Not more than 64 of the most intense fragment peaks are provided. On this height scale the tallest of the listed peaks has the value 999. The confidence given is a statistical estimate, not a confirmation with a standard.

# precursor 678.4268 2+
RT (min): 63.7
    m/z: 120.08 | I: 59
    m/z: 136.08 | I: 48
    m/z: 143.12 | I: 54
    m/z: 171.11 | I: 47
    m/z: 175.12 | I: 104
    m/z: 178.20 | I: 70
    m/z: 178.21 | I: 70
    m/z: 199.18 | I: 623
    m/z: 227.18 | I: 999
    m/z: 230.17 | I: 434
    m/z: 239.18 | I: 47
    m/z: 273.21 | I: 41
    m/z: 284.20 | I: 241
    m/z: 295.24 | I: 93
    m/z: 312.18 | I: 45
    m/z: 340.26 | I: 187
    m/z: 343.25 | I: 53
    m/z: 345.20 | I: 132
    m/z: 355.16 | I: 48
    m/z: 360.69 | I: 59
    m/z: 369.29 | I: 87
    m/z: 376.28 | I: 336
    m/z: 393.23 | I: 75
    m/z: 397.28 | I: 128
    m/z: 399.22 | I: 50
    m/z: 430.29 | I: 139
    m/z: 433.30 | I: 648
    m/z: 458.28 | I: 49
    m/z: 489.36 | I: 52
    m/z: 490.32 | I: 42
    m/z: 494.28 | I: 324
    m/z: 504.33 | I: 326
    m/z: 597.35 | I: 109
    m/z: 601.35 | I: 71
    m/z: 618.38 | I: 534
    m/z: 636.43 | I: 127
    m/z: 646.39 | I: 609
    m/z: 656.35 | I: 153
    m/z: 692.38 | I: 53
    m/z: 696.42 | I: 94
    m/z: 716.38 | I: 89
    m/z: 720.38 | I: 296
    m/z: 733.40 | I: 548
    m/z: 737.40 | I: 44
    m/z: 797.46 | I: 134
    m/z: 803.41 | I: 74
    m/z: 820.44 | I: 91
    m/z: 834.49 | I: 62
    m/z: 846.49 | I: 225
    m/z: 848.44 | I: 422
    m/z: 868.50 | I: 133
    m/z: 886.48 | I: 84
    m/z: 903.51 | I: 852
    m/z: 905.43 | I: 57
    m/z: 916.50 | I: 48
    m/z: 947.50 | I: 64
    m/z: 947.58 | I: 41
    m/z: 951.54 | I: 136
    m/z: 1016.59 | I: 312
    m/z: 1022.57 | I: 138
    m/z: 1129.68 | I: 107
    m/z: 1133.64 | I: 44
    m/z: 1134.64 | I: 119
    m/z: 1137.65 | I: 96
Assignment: ILLLGLDNAGK[TMT6plex]
Confidence: tentative, 50%
Other candidates: ILILGLDNAGK[TMT6plex] (tentative, 50%)
These differ only by I and L, which have the same mass.
Peak annotations (best match): {"b2": 227.18, "y7": 903.51, "y2": 433.30, "a2": 199.18, "y5": 733.40, "y4": 618.38, "cleaved tag": 230.17, "y1": 376.28, "y3": 504.33, "y8": 1016.59, "int(LLG)": 284.20, "y6": 846.49, "b3": 340.26, "int(LLLG)": 397.28, "y9": 1129.68, "y5-NH3": 716.38, "y7-NH3": 886.48, "y4-NH3": 601.35, "int(LG-CO)": 143.12, "int(LGLD)": 399.22, "int(LG)": 171.11}

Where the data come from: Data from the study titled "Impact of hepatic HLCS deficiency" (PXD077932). Organism: Mus musculus. Protease: trypsin. MS2 spectra: HCD, acquired on Orbitrap Fusion Lumos.